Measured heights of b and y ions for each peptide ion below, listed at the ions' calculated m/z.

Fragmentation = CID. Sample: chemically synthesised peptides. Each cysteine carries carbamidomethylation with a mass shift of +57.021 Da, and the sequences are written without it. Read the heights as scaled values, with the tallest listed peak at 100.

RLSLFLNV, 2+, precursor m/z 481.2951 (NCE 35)
• [232.1292:46.0] "y2"
• [270.1924:4.0] "b2"
• [345.2133:30.0] "y3"
• [357.2245:5.0] "b3"
• [365.7342:29.0] "b6(2+)"
• [422.7556:100.0] "b7(2+)"
• [470.3085:20.0] "b4"
• [492.2816:12.0] "y4"
• [605.3657:2.0] "y5"
• [617.3770:68.0] "b5"
• [692.3978:2.0] "y6"
• [730.4610:98.0] "b6"
• [844.5040:67.0] "b7"

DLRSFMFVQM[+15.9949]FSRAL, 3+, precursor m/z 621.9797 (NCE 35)
• [203.1390:3.8] "y2"
• [229.1183:1.3] "b2"
• [359.2401:6.4] "y3"
• [370.6916:3.8] "y6(2+)"
• [434.7209:12.8] "y7(2+)"
• [446.2722:10.3] "y4"
• [449.2180:6.4] "b7(2+)"
• [472.2514:1.3] "b4"
• [484.2551:10.3] "y8(2+)"
• [498.7522:19.2] "b8(2+)"
• [557.7893:19.2] "y9(2+)"
• [562.7815:12.8] "b9(2+)"
• [593.3406:35.9] "y5"
• [636.2992:12.8] "b10(2+)"
• [696.8438:3.8] "y11(2+)"
• [709.8334:14.1] "b11(2+)"
• [740.3760:16.7] "y6"
• [750.3604:5.1] "b6"
• [753.3494:11.5] "b12(2+)"
• [818.4103:3.8] "y13(2+)"
• [831.4000:65.4] "b13(2+)"
• [866.9185:100.0] "b14(2+)"
• [868.4346:66.7] "y7"
• [897.4287:9.0] "b7"
• [967.5030:2.6] "y8"
• [996.4971:19.2] "b8"
• [1124.5558:1.3] "b9"

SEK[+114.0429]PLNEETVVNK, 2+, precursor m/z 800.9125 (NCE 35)
• [261.1557:2.0] "y2"
• [345.1951:2.0] "y6(2+)"
• [360.2242:6.0] "y3"
• [459.2926:43.0] "y4"
• [560.3402:4.0] "y5"
• [621.3041:2.0] "b10(2+)"
• [669.3566:5.0] "b5"
• [670.8383:3.0] "b11(2+)"
• [689.3828:4.0] "y6"
• [692.8752:43.0] "y11(2+)"
• [727.8597:2.0] "b12(2+)"
• [757.3965:2.0] "y12(2+)"
• [783.3995:22.0] "b6"
• [818.4254:4.0] "y7"
• [912.4421:3.0] "b7"
• [932.4683:6.0] "y8"
• [1041.4847:2.0] "b8"
• [1045.5524:3.0] "y9"
• [1142.6052:100.0] "y10"
• [1241.6008:9.0] "b10"
• [1340.6692:7.0] "b11"
• [1454.7122:2.0] "b12"

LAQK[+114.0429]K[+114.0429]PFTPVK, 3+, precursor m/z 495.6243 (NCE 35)
• [185.1284:8.0] "b2"
• [313.1870:3.0] "b3"
• [343.2340:4.0] "y3"
• [344.7050:19.0] "y6(2+)"
• [399.2350:100.0] "b5(2+)"
• [444.2816:4.0] "y4"
• [447.7614:3.0] "b6(2+)"
• [465.7740:10.0] "y7(2+)"
• [521.2957:3.0] "b7(2+)"
• [555.3250:6.0] "b4"
• [571.8195:7.0] "b8(2+)"
• [586.8430:17.0] "y8(2+)"
• [591.3501:4.0] "y5"
• [650.8723:17.0] "y9(2+)"
• [669.8801:10.0] "b10(2+)"
• [686.3908:17.0] "y10(2+)"
• [688.4028:93.0] "y6"
• [797.4628:7.0] "b5"

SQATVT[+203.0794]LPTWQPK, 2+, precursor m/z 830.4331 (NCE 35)
• [244.1656:5.0] "y2"
• [287.1350:6.0] "b3"
• [372.2242:8.0] "y3"
• [388.1827:7.0] "b4"
• [487.2511:24.0] "b5"
• [558.3035:3.0] "y4"
• [636.8453:1.0] "y9(2+)"
• [722.8878:1.0] "y11(2+)"
• [756.4039:100.0] "y6"
• [786.9171:3.0] "y12(2+)"
• [869.4880:23.0] "y7"
• [1173.6150:96.0] "y8"
• [1272.6835:13.0] "y9"
• [1373.7311:9.0] "y10"
• [1416.7006:4.0] "b11"
• [1444.7682:5.0] "y11"

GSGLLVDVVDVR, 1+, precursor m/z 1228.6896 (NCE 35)
• [527.3188:3.0] "b6"
• [587.3511:100.0] "y5"
• [642.3457:2.0] "b7"
• [702.3781:11.0] "y6"
• [741.4141:9.0] "b8"
• [801.4465:2.0] "y7"
• [840.4825:6.0] "b9"
• [914.5306:4.0] "y8"
• [955.5095:9.0] "b10"
• [1027.6146:4.0] "y9"
• [1054.5779:5.0] "b11"
• [1084.6361:21.0] "y10"
• [1171.6681:3.0] "y11"

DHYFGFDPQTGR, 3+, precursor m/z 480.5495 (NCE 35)
• [232.1404:2.0] "y2"
• [253.0931:1.0] "b2"
• [279.6534:100.0] "y5(2+)"
• [333.1881:11.0] "y3"
• [337.1668:18.0] "y6(2+)"
• [384.1610:7.0] "b6(2+)"
• [410.7010:2.0] "y7(2+)"
• [416.1565:2.0] "b3"
• [441.6745:55.0] "b7(2+)"
• [461.2467:9.0] "y4"
• [490.2009:2.0] "b8(2+)"
• [554.2302:7.0] "b9(2+)"
• [558.2994:36.0] "y5"
• [563.2249:5.0] "b4"
• [604.7540:3.0] "b10(2+)"
• [620.2463:5.0] "b5"
• [673.3264:5.0] "y6"
• [767.3148:11.0] "b6"
• [882.3417:42.0] "b7"

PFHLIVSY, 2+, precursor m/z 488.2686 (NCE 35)
• [182.0812:38.0] "y1"
• [245.1284:1.0] "b2"
• [269.1132:87.0] "y2"
• [304.6814:2.0] "b5(2+)"
• [354.2156:9.0] "b6(2+)"
• [368.1816:22.0] "y3"
• [382.1874:8.0] "b3"
• [397.7316:30.0] "b7(2+)"
• [481.2657:6.0] "y4"
• [495.2714:11.0] "b4"
• [594.3497:3.0] "y5"
• [608.3555:49.0] "b5"
• [707.4239:100.0] "b6"
• [794.4559:39.0] "b7"

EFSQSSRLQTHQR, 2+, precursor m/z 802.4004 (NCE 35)
• [277.1183:1.0] "b2"
• [303.1775:6.0] "y2"
• [364.1503:2.0] "b3"
• [440.2365:15.0] "y3"
• [513.2836:4.0] "y8(2+)"
• [541.2841:19.0] "y4"
• [556.7996:1.0] "y9(2+)"
• [579.2409:1.0] "b5"
• [620.8289:3.0] "y10(2+)"
• [651.3153:7.0] "b11(2+)"
• [664.3449:9.0] "y11(2+)"
• [666.2729:2.0] "b6"
• [669.3427:17.0] "y5"
• [715.3445:10.0] "b12(2+)"
• [737.8791:100.0] "y12(2+)"
• [782.4268:24.0] "y6"
• [822.3741:8.0] "b7"
• [935.4581:5.0] "b8"
• [938.5279:1.0] "y7"
• [1025.5599:2.0] "y8"
• [1063.5167:14.0] "b9"
• [1164.5643:13.0] "b10"
• [1301.6233:12.0] "b11"
• [1429.6819:31.0] "b12"

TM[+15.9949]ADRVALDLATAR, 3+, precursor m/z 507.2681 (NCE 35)
• [175.1190:4.0] "y1"
• [246.1561:7.0] "y2"
• [249.0903:11.0] "b2"
• [266.1661:3.0] "y5(2+)"
• [296.1314:3.0] "b5(2+)"
• [323.6796:5.0] "y6(2+)"
• [345.6656:11.0] "b6(2+)"
• [347.2037:32.0] "y3"
• [380.2216:4.0] "y7(2+)"
• [381.1842:39.0] "b7(2+)"
• [415.7402:6.0] "y8(2+)"
• [418.2408:69.0] "y4"
• [435.1544:2.0] "b4"
• [437.7262:22.0] "b8(2+)"
• [465.2744:2.0] "y9(2+)"
• [495.2397:98.0] "b9(2+)"
• [531.3250:25.0] "y5"
• [543.3250:9.0] "y10(2+)"
• [551.7817:36.0] "b10(2+)"
• [587.3002:24.0] "b11(2+)"
• [591.2555:4.0] "b5"
• [600.8384:6.0] "y11(2+)"
• [636.3569:100.0] "y12(2+)"
• [637.8241:17.0] "b12(2+)"
• [646.3519:53.0] "y6"
• [673.3427:3.0] "b13(2+)"
• [690.3239:7.0] "b6"
• [709.8746:6.0] "y13(2+)"
• [759.4359:18.0] "y7"
• [761.3610:18.0] "b7"
• [830.4730:4.0] "y8"
• [874.4451:5.0] "b8"
• [989.4720:11.0] "b9"